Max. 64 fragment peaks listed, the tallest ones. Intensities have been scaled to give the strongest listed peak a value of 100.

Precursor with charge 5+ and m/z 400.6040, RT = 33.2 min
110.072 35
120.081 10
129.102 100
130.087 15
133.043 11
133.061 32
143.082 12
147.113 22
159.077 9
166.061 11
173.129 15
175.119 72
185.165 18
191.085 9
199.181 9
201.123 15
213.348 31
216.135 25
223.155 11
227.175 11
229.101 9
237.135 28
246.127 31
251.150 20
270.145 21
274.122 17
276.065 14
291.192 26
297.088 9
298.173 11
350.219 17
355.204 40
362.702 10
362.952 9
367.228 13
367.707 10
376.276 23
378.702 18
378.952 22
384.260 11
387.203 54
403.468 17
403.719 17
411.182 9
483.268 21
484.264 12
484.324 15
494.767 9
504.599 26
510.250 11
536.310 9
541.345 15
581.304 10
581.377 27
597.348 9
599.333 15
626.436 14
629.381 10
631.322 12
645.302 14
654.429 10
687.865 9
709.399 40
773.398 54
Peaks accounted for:
immonium H: 110.072
y1-H2O: 129.102
y1-NH3: 130.087
immonium C(cam): 133.043
y1: 147.113
b2: 276.065
y6-CH4SO++: 355.204
y6++: 387.203
y8++: 494.767
y12+++: 504.599
y10++: 631.322
y11++: 687.865
y6-CH4SO: 709.399
y6: 773.398
First choice: DC[Carbamidomethyl]IVHLC[Carbamidomethyl]ISKPERPM[Oxidation]K (high)
Modified residues: carbamidomethylation on C2, carbamidomethylation on C7 and oxidation on M15; Calculated mass: 1997.9849 Da; Explained intensity: 35%; Bonds covered: 7 of 15; Order taken from the database: D1-C2, I3-V4, C7-I8, S9-K10, P11-M15

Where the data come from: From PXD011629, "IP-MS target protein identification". Sample conditions: material: SDS-PAGE gel band of immunoprecipitate; treatment: immunoprecipitation with monoclonal antibody; extract: antibody pull-down, in-gel digest. Proteins were proteolysed with trypsin. Fragmentation mode: HCD.